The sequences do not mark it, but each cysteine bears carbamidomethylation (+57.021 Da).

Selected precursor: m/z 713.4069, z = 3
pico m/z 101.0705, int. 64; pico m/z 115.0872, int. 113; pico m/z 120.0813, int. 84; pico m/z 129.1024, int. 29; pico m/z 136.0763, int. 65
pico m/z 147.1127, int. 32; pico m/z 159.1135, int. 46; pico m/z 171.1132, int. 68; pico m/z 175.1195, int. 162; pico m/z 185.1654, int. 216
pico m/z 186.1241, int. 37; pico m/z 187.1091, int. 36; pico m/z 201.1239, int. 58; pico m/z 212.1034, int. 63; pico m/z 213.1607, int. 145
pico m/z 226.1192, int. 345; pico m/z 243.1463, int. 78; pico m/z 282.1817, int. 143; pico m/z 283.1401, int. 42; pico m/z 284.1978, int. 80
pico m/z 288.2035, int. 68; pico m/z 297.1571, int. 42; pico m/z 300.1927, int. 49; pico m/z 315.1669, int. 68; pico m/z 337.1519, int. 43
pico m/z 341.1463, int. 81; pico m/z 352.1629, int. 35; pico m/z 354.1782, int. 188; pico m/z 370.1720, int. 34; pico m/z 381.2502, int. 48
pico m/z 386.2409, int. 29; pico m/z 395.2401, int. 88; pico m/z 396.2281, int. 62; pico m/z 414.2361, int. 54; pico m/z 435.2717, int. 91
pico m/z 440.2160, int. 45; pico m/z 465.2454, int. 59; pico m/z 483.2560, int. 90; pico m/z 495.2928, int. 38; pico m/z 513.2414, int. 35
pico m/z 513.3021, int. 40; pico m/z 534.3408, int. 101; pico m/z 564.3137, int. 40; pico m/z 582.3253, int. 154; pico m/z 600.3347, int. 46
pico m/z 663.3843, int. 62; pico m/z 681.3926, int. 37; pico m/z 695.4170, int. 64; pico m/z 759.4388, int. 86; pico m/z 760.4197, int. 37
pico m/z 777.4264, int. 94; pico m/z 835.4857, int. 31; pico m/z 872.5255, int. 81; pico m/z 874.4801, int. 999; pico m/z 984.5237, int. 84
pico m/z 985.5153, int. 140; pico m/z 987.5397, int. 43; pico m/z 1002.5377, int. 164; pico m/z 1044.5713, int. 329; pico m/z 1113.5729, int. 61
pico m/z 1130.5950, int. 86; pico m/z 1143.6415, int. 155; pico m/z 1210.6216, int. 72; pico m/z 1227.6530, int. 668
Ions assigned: y1 at 175.12; y2 at 288.20; y3 at 435.27; y4 at 534.34; y5 at 663.38; y6 at 777.43; y7 at 874.48; y8 at 1002.54; y9 at 1130.60; y10 at 1227.65; b2 at 213.16; b3 at 300.19; b6 at 513.30; b7 at 600.33; y8-18 at 984.52; y8-17 at 985.52; y9-17 at 1113.57; y10-17 at 1210.62; b3-18 at 282.18; b4-18 at 381.25; b6-18 at 495.29; b7-18 at 582.33; a2 at 185.17; int SV-28 at 159.11; int SV at 187.11; int LS at 201.12; int PN at 212.10; int PQ at 226.12; int GGSI at 315.17; int PNE at 341.15; int PQQ at 354.18; int PNEV at 440.22; immonium Q at 101.07; immonium F at 120.08
Proposed sequence: VLSVGGSIVVPQQPNEVFLR
How sure: 0.99
Competing matches: n/a
PTMs: none; Chemical formula: C97H160N26O28; Error: +4.4 ppm; Intensity explained: 70%; Bond coverage: 14 of 19; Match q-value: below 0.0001; From protein: Uridylate kinase (HMPREF9195_01489, A0AA87NPX6); Position in protein: 4-23; Precursor neutral mass: 2137.199 Da
Looks chimeric with: IGIVGDITQIEIR, charge 2, m/z 713.92; its peaks: b2 at 171.11; b3 at 284.20; y6 at 759.44; y7 at 872.53; y9 at 1044.57; y10 at 1143.64

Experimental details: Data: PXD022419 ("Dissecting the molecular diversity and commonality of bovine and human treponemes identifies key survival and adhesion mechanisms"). enzyme=trypsin. Instrument for these spectra: Q Exactive.